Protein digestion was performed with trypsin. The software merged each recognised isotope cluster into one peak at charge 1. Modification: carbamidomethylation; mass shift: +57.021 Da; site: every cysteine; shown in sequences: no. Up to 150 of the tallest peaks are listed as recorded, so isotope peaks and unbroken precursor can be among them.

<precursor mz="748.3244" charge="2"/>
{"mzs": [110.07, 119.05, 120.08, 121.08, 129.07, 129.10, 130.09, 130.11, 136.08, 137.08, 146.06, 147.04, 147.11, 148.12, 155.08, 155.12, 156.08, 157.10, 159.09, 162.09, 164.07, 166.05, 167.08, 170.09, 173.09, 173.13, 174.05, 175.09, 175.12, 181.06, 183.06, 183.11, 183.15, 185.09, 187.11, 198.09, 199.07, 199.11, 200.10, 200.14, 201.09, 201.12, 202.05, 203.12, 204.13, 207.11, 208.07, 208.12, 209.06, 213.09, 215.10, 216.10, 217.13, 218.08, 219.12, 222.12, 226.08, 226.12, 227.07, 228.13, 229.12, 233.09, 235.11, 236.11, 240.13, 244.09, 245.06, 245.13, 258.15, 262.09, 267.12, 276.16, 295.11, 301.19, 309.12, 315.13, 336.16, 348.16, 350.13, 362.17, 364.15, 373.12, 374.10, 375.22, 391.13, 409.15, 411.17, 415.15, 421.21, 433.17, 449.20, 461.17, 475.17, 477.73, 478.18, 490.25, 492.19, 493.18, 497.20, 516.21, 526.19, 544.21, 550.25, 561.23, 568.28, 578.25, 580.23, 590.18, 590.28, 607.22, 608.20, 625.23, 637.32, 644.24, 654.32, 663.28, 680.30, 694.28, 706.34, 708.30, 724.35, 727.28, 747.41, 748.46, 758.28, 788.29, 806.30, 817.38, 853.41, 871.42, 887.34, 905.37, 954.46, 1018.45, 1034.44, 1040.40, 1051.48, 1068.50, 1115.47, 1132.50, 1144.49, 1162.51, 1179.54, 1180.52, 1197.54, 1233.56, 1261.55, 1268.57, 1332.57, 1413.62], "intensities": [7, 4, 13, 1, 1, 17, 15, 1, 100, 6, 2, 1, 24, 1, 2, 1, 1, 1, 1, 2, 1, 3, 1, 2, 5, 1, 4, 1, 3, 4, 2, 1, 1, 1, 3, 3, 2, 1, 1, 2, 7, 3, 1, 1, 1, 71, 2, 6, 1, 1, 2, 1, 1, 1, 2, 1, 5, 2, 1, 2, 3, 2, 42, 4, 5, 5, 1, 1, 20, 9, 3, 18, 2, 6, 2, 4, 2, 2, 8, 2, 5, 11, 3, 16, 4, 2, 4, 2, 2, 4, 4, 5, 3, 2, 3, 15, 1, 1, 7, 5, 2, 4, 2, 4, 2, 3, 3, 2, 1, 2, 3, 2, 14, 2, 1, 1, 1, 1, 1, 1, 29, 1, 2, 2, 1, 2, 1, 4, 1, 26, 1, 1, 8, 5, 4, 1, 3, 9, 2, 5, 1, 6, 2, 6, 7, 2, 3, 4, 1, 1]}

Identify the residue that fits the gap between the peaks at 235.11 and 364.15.
The gap is 129.04, which matches glutamate (E), residue mass 129.04.

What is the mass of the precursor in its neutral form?
M = (m/z − 1.00728) × 2 = 1494.634 Da.

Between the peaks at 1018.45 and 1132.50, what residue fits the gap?
For a gap of 114.05, the match is asparagine (N), with residue mass 114.04.

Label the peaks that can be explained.
147.11	y1 +K
276.16	y2 +E
375.22	y3 +V
490.25	y4 +D
637.32	y5 +F
724.35	y6 +S
871.42	y7 +F
1018.45	y8 +M[+15.9949]
1132.50	y9 +N
1261.55	y10 +E
235.11	b2 +YA
364.15	b3 +E
625.23	b5 +NM[+15.9949]
129.10	y1-H2O
130.09	y1-NH3
258.15	y2-H2O
706.34	y6-H2O
853.41	y7-H2O
954.46	y8-CH4SO
1068.50	y9-CH4SO
1115.47	y9-NH3
1197.54	y10-CH4SO
461.17	b4-NH3
561.23	b5-CH4SO
607.22	b5-H2O
608.20	b5-NH3
708.30	b6-CH4SO
207.11	a2
336.16	a3
173.09	internal AE-CO
187.11	internal DV-CO
201.09	internal AE
201.12	internal VE-CO
215.10	internal DV
216.10	internal EN-CO
226.08	internal EN-H2O
229.12	internal VE
244.09	internal EN
262.09	internal NM[+15.9949]
267.12	internal M[+15.9949]F-CO
295.11	internal M[+15.9949]F
315.13	internal AEN
350.13	internal SFD
362.17	internal FDV
373.12	internal ENM[+15.9949]-H2O
391.13	internal ENM[+15.9949]
409.15	internal NM[+15.9949]F
449.20	internal SFDV
497.20	internal FSFD
120.08	imm(F)
136.08	imm(Y)
121.08	imm(F) iso1
130.11	y1-H2O iso1
137.08	imm(Y) iso1
148.12	y1 iso1
208.12	a2 iso1
236.11	b2 iso1

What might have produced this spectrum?
YAENM[+15.9949]FSFDVEK
P(correct): 99%